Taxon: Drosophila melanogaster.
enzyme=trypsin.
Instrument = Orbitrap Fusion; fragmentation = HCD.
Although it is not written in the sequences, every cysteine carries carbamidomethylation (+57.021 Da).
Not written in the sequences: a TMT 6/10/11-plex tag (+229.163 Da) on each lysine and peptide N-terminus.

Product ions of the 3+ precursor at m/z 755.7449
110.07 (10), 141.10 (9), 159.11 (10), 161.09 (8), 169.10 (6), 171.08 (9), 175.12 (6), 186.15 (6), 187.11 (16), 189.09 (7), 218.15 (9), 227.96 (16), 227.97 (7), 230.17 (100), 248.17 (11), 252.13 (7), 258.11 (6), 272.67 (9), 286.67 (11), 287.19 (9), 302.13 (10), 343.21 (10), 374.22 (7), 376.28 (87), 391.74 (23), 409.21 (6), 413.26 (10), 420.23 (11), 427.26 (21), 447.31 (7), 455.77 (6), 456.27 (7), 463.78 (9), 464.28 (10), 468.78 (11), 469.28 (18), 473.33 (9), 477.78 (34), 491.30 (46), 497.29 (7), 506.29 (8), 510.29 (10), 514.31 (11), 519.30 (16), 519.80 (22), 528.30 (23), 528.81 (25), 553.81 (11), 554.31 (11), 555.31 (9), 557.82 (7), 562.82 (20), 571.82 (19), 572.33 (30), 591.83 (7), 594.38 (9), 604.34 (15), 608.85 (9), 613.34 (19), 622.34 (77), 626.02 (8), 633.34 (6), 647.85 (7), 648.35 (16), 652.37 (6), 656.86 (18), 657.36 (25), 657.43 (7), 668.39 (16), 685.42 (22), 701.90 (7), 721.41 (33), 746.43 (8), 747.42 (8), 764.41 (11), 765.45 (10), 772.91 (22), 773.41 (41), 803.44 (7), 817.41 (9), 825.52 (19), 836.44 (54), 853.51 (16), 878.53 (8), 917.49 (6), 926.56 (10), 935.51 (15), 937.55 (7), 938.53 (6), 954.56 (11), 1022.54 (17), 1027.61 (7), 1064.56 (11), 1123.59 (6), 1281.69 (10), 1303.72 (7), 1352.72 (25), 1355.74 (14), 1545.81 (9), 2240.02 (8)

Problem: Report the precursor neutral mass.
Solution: Mass (neutral) 2264.213 Da, computed as (m/z − 1.00728) × 3.

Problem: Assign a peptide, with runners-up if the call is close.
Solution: RGELPATTSTSVDVMDK - very high, 99%

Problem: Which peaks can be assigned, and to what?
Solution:
| m/z | ion |
|---|---|
| 141.10 | int. PA-CO |
| 159.11 | int. SV-CO |
| 161.09 | int. TS-CO |
| 169.10 | int. PA |
| 171.08 | int. TS-H2O |
| 187.11 | int. SV |
| 189.09 | int. TS |
| 230.17 | intact tag |
| 286.67 | b3^2 |
| 302.13 | int. SVD |
| 343.21 | b4^2 |
| 376.28 | y1 |
| 391.74 | b5^2 |
| 427.26 | b6^2 |
| 468.78 | b7-H2O^2 |
| 477.78 | b7^2 |
| 491.30 | y2 |
| 519.30 | b8-H2O^2 |
| 528.30 | b8^2 |
| 528.81 | b8^2 isotope |
| 555.31 | b3-NH3 |
| 562.82 | b9-H2O^2 |
| 571.82 | b9^2 |
| 604.34 | y3-H2O |
| 613.34 | b10-H2O^2 |
| 622.34 | y3 |
| 656.86 | b11-H2O^2 |
| 657.36 | b11-H2O^2 isotope |
| 657.43 | a4 |
| 668.39 | b4-NH3 |
| 685.42 | b4 |
| 721.41 | y4 |
| 765.45 | b5-NH3 |
| 772.91 | b13^2 |
| 773.41 | b13^2 isotope |
| 825.52 | a6 |
| 836.44 | y5 |
| 853.51 | b6 |
| 917.49 | y6-H2O |
| 926.56 | a7 |
| 935.51 | y6 |
| 954.56 | b7 |
| 1022.54 | y7 |
| 1123.59 | y8 |

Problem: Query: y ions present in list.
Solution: y1, y2, y3, y4, y5, y6, y7 and y8.

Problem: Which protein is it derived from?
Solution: Eukaryotic translation initiation factor 3 subunit C (eIF3c, A1ZAX1), residues 500 to 516.

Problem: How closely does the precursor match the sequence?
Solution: The calculated value is m/z 755.7435, and the resulting error is +1.8 ppm.